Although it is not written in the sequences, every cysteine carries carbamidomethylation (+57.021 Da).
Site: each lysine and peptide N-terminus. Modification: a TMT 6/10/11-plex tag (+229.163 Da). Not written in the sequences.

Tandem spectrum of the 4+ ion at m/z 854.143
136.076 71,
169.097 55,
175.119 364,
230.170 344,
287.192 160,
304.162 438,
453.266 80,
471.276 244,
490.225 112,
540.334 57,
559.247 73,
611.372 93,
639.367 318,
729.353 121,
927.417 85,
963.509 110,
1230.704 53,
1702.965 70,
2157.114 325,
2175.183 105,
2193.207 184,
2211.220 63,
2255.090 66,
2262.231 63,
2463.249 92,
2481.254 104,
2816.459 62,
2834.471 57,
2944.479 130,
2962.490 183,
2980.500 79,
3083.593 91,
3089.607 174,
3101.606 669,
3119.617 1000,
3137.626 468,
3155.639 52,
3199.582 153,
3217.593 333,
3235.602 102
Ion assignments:
mz,ion
304.162,y2
175.119,y1
230.170,whole tag
639.367,b5
471.276,b3
2193.207,b17-H3PO4
287.192,b1
729.353,y7-H3PO4
490.225,y4
963.509,b9-H3PO4
611.372,a5
453.266,b3-H2O
559.247,y5-H3PO4
136.076,immonium Y
1702.965,b13-H3PO4
2255.090,y17-H3PO4
Interpretation: GPSPAPASS[Phospho]PKREVLYDS[Phospho]EGLS[Phospho]GEER
Chance of being right: 50%
Could also be: GPSPAPASS[Phospho]PKREVLY[Phospho]DSEGLS[Phospho]GEER, probability 15%; GPSPAPAS[Phospho]SPKREVLYDS[Phospho]EGLS[Phospho]GEER, probability 15%; GPSPAPAS[Phospho]SPKREVLY[Phospho]DSEGLS[Phospho]GEER, probability 5%
The doubt is over which residue is modified.
Protein: Splicing factor, arginine/serine-rich 19 (SCAF1, Q9H7N4)
Taxon: Homo sapiens

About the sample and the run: Sample species: Homo sapiens. Conditions of this sample: strain: SPC2 induced pluripotent stem cell line; material: iPSC-derived alveolar epithelial type 2 cells; time: day 113 of differentiation; medium: CK+DCI medium, 3D Matrigel alveolospheres. The digesting enzyme was trypsin. Mass spectrometer used: Q Exactive HF-X. The peak lists were processed by MaxQuant, which moves fragments of known charge to their 1+ m/z.